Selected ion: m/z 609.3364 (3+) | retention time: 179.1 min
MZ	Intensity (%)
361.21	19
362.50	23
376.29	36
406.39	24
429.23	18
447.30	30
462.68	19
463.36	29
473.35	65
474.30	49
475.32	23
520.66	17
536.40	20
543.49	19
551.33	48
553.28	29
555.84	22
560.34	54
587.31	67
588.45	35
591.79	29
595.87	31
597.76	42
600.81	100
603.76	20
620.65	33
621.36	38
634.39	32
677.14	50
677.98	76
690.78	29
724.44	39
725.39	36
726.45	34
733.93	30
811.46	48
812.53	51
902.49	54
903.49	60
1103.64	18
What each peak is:
361.21: y2
474.30: y3
587.31: y4
724.44: y5
811.46: y6
406.39: y6++
462.68: y7++
520.66: y8++
555.84: y9++
429.23: b2
902.49: b6
620.65: b9++
677.14: b10++
588.45: y4 iso1
Match: (tmt)-QAWTADISHLLWR
Certainty: very high
Molecular formula: C82[13C]4H129N22[15N]O21
Monoisotopic mass: 1824.9838 Da
Precursor mass error: +2.0 ppm
Share of listed intensity explained: 33%
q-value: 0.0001
Organism: Homo sapiens

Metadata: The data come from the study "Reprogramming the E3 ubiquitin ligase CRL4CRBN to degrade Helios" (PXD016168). organism=Homo sapiens. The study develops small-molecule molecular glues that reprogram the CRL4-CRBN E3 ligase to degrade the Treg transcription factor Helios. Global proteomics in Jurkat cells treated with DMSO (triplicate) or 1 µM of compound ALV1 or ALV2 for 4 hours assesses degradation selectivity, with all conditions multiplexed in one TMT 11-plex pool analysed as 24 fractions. Recorded for this sample: run type: fraction series; strain: Jurkat; material: cells; health: T-cell acute lymphoblastic leukemia cell line; time: 4 hours; tmt channels: vehicle (DMSO) x3, ALV1 1 µM, ALV2 1 µM; fraction: 3. Digested with trypsin. For these measurements the instrument was Orbitrap Fusion Lumos and fragmentation was done by CID. Fragment m/z values are accurate only to about 0.5.